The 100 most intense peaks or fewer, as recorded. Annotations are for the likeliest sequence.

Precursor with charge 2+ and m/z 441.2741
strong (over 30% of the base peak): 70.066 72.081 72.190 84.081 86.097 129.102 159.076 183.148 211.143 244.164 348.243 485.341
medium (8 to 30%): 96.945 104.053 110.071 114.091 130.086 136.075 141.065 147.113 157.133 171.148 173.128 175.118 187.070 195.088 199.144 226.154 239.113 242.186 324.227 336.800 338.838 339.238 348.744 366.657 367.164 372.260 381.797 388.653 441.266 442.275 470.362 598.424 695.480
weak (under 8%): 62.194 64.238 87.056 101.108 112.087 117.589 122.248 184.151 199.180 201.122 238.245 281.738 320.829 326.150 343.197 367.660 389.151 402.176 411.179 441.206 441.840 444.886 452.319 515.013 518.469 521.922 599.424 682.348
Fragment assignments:
y1 147.113
y2 244.164
y3 372.260
y4 485.341
y5 598.424
y6 695.480
y6^2 348.243
b2 187.070
y1-18 129.102
y1-17 130.086
y2-18 226.154
a2 159.076
int(PLI) 324.227
int(IKP) 339.238
int(PLIK) 452.319
immonium P 70.066
immonium K-17 84.081
immonium L/I 86.097
immonium K 101.108
y6^2 13C 348.744
y5 13C 599.424
ID: DAPLIKPK, confident
Formula: C41H72N10O11
Theoretical neutral mass: 880.5382 Da
Precursor mass error: -5.2 ppm
Intensity explained: 53%
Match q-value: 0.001
Source protein: Putative (Glutamate-ammonia-ligase) adenylyltransferase, subunit A (Modular protein) (NITMOv2_1289, A0A0K2GAU2)
Position in protein: 367-374
Protein's organism: Nitrospira moscoviensis
Precursor neutral mass: 880.534 Da

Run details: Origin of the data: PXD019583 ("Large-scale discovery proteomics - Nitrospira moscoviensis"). Sample species: Nitrospira moscoviensis. The sample: run type: fraction series; strain: M-1; genome: NZ_CP011801.1; material: cells; medium: NOB mineral salts medium with nitrite; setting: membrane bioreactor, steady state; extract: soluble protein fraction, high pH reversed-phase fractionated; fraction: high pH fraction 3. Proteins were cut into peptides with trypsin. Acquisition was done on Q Exactive.